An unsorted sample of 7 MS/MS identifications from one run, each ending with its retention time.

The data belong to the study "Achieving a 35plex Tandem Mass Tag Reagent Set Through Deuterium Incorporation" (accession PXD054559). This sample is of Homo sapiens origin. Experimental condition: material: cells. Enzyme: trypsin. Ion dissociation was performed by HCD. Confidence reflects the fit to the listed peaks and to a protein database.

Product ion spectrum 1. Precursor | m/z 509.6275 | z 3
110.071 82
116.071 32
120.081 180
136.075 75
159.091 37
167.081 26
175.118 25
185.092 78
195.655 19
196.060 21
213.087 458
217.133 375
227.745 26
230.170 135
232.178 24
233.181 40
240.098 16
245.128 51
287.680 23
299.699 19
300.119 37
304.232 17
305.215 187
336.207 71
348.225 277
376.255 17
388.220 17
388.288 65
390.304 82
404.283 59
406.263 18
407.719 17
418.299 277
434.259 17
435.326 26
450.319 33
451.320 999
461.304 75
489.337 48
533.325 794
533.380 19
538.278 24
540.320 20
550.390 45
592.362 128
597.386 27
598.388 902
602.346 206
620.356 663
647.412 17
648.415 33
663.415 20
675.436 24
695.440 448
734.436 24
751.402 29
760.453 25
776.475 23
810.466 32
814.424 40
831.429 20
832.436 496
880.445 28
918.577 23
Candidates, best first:
* [TMTpro]-LDSPDPFK[TMTpro], probability 0.99
Ions assigned: {"120.081": "imm. F", "167.081": "int SP-H2O", "185.092": "int SP", "213.087": "int PD", "217.133": "int PF-CO", "245.128": "int PF", "299.699": "y2(2+)", "300.119": "int DSP", "305.215": "tag ion", "348.225": "y3(2+)", "390.304": "a1", "418.299": "b1", "451.320": "y1", "533.325": "b2", "592.362": "a3", "598.388": "y2", "602.346": "b3-H2O", "620.356": "b3", "695.440": "y3", "810.466": "y4", "814.424": "b5-H2O", "832.436": "b5"}
RT (min): 56.3

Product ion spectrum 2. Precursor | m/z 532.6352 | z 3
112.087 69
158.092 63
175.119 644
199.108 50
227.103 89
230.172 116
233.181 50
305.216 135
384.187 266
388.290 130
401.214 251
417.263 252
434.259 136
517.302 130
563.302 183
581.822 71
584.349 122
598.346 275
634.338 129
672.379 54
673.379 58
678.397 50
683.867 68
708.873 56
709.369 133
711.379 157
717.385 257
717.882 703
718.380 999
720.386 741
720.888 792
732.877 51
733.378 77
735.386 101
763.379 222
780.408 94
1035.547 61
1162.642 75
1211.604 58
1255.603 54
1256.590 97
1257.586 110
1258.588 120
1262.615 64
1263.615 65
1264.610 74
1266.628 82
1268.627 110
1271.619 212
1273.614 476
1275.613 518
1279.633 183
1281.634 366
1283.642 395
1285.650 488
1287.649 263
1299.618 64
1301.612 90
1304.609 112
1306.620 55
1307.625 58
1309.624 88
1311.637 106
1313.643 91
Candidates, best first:
* [TMTpro]-EEAEK[TMTpro]PER, probability 0.99
Ions assigned: {"112.087": "imm. R-NH3", "158.092": "y1-NH3", "175.119": "y1", "305.216": "tag ion", "384.187": "y3-NH3", "401.214": "y3", "417.263": "y4(2+)", "434.259": "b1", "517.302": "y6(2+)", "563.302": "b2", "581.822": "y7(2+)", "598.346": "b5(2+)", "634.338": "b3", "735.386": "a4", "763.379": "b4", "1162.642": "y7"}
RT (min): 10.8

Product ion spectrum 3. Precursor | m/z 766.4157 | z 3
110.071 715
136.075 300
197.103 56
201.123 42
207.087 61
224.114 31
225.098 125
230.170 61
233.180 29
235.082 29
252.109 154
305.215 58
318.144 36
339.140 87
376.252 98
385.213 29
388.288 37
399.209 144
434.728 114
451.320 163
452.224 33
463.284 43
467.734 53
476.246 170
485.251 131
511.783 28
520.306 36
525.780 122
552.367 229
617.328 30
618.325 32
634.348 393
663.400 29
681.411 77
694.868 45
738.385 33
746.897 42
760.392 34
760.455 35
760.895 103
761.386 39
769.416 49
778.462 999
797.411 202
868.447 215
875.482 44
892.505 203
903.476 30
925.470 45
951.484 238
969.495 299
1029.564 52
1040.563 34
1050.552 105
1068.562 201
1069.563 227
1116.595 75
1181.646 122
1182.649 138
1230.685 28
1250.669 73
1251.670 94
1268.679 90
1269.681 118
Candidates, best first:
* [TMTpro]-ASGNYATVISHNPETK[TMTpro], probability 0.99
Ions assigned: {"110.071": "imm. H", "136.075": "imm. Y", "197.103": "int SH-CO", "201.123": "int TV", "207.087": "int SH-H2O", "224.114": "int HN-CO", "225.098": "int SH", "252.109": "int HN", "305.215": "tag ion", "339.140": "int SHN", "376.252": "b1", "451.320": "y1", "452.224": "int ISHN", "463.284": "b2", "520.306": "b3", "552.367": "y2", "634.348": "b4", "663.400": "y3-H2O", "681.411": "y3", "760.392": "b12(2+)", "760.455": "y4-H2O", "769.416": "a5", "778.462": "y4", "797.411": "b5", "868.447": "b6", "875.482": "y5-NH3", "892.505": "y5", "951.484": "b7-H2O", "969.495": "b7", "1029.564": "y6", "1040.563": "a8", "1050.552": "b8-H2O", "1068.562": "b8", "1069.563": "b8 isotope", "1116.595": "y7", "1181.646": "b9", "1182.649": "b9 isotope", "1250.669": "b10-H2O", "1251.670": "b10-H2O isotope", "1268.679": "b10", "1269.681": "b10 isotope"}
RT (min): 33.5

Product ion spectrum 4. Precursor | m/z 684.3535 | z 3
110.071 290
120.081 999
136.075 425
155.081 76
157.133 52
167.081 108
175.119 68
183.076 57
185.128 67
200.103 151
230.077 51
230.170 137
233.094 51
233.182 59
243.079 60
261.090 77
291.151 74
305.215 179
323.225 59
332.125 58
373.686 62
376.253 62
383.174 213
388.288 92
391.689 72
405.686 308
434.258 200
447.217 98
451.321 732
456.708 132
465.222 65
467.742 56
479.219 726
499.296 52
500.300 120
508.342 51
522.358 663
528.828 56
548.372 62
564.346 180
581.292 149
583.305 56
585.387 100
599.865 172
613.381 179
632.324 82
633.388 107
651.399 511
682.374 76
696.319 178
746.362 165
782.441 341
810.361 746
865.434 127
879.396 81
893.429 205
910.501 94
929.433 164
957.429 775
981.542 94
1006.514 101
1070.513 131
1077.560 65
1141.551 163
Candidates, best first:
* [TMTpro]-EM[Oxidation]DNFLAQMEAK[TMTpro], probability 0.99
Ions assigned: {"120.081": "imm. F", "157.133": "int LA-CO", "185.128": "int LA", "200.103": "int AQ", "230.077": "int DN", "233.094": "int ME-CO", "243.079": "int ME-H2O", "261.090": "int ME", "305.215": "tag ion", "332.125": "int MEA", "434.258": "b1", "451.321": "y1", "522.358": "y2", "581.292": "b2", "632.324": "b3-CH4SO", "633.388": "y3-H2O", "651.399": "y3", "696.319": "b3", "746.362": "b4-CH4SO", "782.441": "y4", "810.361": "b4", "893.429": "b5-CH4SO", "910.501": "y5", "929.433": "a5", "957.429": "b5", "981.542": "y6", "1006.514": "b6-CH4SO", "1070.513": "b6", "1077.560": "b7-CH4SO", "1141.551": "b7"}
RT (min): 65.8

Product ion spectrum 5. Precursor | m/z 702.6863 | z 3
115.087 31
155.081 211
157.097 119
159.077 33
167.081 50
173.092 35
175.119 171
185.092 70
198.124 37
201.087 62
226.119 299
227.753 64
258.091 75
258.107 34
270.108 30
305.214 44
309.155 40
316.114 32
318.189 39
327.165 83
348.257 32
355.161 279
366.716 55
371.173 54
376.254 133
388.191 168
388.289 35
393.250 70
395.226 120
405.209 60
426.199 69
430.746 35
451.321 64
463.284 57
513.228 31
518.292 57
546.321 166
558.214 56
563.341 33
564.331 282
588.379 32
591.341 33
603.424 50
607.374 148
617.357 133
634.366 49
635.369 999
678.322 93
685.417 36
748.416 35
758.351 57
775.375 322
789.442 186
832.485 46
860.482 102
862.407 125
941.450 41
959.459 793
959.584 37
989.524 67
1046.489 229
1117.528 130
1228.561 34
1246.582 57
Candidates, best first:
* [TMTpro]-ASTAPGAEASPSPC[Carbamidomethyl]ITER, probability 0.99
Ions assigned: {"155.081": "int PG", "157.097": "int SP-CO", "159.077": "int AS", "167.081": "int SP-H2O", "173.092": "int TA", "175.119": "y1", "185.092": "int SP", "201.087": "int AE", "226.119": "int APG", "258.091": "int PC[Carbamidomethyl]", "258.107": "int GAE", "305.214": "tag ion", "327.165": "int TAPG", "348.257": "a1", "355.161": "int PGAE", "371.173": "int PC[Carbamidomethyl]I", "376.254": "b1", "388.191": "y6(2+)", "405.209": "y3", "426.199": "int PGAEA", "463.284": "b2", "513.228": "int PGAEAS", "518.292": "y4", "546.321": "b3-H2O", "564.331": "b3", "607.374": "a4", "617.357": "b4-H2O", "635.369": "b4", "678.322": "y5", "758.351": "y6-NH3", "775.375": "y6", "789.442": "b6", "832.485": "a7", "860.482": "b7", "862.407": "y7", "941.450": "y8-H2O", "959.459": "y8", "989.524": "b8", "1046.489": "y9", "1117.528": "y10", "1228.561": "y11-H2O", "1246.582": "y11"}
RT (min): 24.9

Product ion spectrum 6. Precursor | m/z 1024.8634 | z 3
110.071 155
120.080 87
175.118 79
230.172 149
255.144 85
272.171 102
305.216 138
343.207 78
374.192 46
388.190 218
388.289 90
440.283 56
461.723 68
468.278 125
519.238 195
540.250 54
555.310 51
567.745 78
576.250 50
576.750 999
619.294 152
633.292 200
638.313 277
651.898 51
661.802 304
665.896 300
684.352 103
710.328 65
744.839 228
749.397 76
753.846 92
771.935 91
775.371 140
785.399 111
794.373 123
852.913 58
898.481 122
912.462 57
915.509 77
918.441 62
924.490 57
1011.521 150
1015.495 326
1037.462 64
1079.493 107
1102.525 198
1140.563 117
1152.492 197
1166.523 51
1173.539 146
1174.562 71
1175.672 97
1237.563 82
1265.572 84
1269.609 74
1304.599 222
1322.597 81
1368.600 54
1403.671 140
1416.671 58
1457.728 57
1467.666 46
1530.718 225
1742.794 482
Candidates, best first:
* [TMTpro]-YSETLK[TMTpro]PDNFEESGYTFIAPR, probability 0.99
Ions assigned: {"120.080": "imm. F", "175.118": "y1", "255.144": "y2-NH3", "272.171": "y2", "305.216": "tag ion", "343.207": "y3", "440.283": "a1", "468.278": "b1", "555.310": "b2", "665.896": "b6(2+)", "684.352": "b3", "771.935": "b8(2+)", "785.399": "b4", "898.481": "b5", "924.490": "y8", "1011.521": "y9", "1140.563": "y10", "1269.609": "y11", "1416.671": "y12", "1530.718": "y13", "1742.794": "y15"}
RT (min): 70.5

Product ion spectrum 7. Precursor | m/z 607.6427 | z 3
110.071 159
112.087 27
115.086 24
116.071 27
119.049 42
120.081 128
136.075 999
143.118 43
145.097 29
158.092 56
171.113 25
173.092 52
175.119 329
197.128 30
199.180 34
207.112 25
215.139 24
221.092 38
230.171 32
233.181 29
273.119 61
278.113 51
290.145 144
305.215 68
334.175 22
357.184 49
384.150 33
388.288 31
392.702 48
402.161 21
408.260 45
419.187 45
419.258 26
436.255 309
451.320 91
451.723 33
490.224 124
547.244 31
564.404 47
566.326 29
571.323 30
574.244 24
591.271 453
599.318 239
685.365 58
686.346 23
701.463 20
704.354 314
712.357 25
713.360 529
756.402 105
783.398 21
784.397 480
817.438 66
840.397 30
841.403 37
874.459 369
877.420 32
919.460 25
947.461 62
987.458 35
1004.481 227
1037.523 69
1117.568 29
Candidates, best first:
* [TMTpro]-MYNAYGLITAEDR, probability 0.99
Ions assigned: {"112.087": "imm. R-NH3", "136.075": "imm. Y", "143.118": "int GL-CO", "145.097": "int TA-CO", "158.092": "y1-NH3", "171.113": "int GL", "173.092": "int TA", "175.119": "y1", "197.128": "int IT-H2O", "215.139": "int IT", "221.092": "int YG", "273.119": "y2-NH3", "278.113": "int YN", "290.145": "y2", "305.215": "tag ion", "334.175": "int YGL", "402.161": "y3-NH3", "408.260": "a1", "419.187": "y3", "436.255": "b1", "490.224": "y4", "571.323": "a2", "574.244": "y5-NH3", "591.271": "y5", "599.318": "b2", "685.365": "a3", "686.346": "y6-H2O", "704.354": "y6", "713.360": "b3", "756.402": "a4", "784.397": "b4", "817.438": "y7", "874.459": "y8", "919.460": "a5", "947.461": "b5", "987.458": "b6-NH3", "1004.481": "b6", "1037.523": "y9", "1117.568": "b7"}
RT (min): 62.6